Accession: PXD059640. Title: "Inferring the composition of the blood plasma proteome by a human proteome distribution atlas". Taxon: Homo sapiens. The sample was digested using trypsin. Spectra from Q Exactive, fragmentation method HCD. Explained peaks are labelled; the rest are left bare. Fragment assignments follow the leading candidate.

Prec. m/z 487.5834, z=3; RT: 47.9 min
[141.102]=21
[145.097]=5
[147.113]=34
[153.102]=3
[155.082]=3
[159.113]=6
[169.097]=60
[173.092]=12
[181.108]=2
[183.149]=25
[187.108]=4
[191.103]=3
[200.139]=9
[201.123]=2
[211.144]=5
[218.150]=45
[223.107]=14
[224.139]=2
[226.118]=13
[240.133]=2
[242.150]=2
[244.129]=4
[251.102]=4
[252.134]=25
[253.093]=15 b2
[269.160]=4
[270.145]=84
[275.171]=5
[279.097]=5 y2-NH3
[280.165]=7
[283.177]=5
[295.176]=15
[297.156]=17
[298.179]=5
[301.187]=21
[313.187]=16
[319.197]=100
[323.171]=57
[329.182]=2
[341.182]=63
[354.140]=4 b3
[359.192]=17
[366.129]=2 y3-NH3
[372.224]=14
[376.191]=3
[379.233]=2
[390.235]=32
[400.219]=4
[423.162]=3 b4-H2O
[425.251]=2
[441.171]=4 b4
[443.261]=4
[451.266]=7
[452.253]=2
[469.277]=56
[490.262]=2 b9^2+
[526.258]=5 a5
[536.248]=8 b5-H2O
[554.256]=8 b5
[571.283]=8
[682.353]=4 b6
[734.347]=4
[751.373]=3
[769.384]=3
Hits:
- HDTSLKPISVSYN - favoured, 75%
Neutral mass: 1459.728 Da